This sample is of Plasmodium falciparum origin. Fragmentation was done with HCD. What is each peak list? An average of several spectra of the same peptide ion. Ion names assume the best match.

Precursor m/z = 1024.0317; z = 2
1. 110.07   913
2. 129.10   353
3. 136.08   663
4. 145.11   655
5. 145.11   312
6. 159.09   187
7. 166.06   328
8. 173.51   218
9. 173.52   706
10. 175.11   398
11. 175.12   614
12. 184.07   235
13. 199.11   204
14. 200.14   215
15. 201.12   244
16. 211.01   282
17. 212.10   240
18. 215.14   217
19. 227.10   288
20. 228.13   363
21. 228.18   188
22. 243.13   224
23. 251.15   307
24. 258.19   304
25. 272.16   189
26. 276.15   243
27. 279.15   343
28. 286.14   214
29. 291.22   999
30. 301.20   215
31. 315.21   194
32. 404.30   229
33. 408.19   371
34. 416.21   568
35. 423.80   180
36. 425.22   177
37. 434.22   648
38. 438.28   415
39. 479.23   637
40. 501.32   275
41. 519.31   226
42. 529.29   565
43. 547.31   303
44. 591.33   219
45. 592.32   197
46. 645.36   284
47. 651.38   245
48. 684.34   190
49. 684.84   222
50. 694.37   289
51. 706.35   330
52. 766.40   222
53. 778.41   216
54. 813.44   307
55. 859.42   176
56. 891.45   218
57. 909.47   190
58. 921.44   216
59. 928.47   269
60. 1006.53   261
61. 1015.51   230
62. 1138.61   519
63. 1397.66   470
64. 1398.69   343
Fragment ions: 145.11 whole tag, 272.16 int ASI, 276.15 b1, 291.22 y1, 416.21 b3-H2O, 434.22 b3, 438.28 y2, 519.31 a4, 529.29 b4-H2O, 547.31 b4, 694.37 b5, 813.44 y5, 891.45 b7-H2O, 909.47 b7, 928.47 y6, 1015.51 precursor-NH3++, 1138.61 y8
Best match: [+144.1021]-MASIFTNPLDNNFFK[+144.1021]
Chance of being right: 99%
Mods: an iTRAQ 4-plex tag on the N-terminus and an iTRAQ 4-plex tag on K15
Elemental formula: C89[13C]6H143N21[15N]2O25S
Calculated monoisotopic mass: 2046.0488 Da